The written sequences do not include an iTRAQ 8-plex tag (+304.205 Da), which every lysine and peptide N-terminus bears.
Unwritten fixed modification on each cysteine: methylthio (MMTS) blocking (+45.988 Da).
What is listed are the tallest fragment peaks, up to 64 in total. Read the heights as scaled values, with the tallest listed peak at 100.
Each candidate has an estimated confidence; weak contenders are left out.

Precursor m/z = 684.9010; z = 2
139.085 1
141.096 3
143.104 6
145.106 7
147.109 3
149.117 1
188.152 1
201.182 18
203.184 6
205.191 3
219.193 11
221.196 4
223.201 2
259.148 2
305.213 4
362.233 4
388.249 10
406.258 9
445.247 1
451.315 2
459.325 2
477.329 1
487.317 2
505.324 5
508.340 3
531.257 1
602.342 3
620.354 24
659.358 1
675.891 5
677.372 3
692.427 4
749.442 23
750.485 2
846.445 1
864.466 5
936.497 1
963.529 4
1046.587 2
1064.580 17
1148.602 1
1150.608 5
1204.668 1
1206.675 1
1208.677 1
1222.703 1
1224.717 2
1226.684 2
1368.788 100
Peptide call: TVDGPSGK, 99%
Mass error: +0.3 ppm | Intensity explained: 62% | Bonds covered: 6 of 7 | Protein match: Glyceraldehyde-3-phosphate dehydrogenase (GAPDH, P04406) | Location: 187-194 | Species: Homo sapiens | Order taken from the database: P5-S6
Assignments: 305.213 -> intact tag | 406.258 -> b1 | 451.315 -> y1 | 477.329 -> a2 | 487.317 -> b2-H2O | 505.324 -> b2 | 508.340 -> y2 | 602.342 -> b3-H2O | 620.354 -> b3 | 659.358 -> b4-H2O | 675.891 -> p-H2O++ | 677.372 -> b4 | 692.427 -> y4 | 749.442 -> y5 | 864.466 -> y6 | 963.529 -> y7 | 1368.788 -> p

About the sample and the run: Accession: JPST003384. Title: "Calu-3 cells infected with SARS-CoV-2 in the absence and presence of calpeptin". The sample originates from Homo sapiens. Conditions of this sample: strain: Calu-3; material: cells. Protease for the digest: trypsin. Instrument = TripleTOF 5600.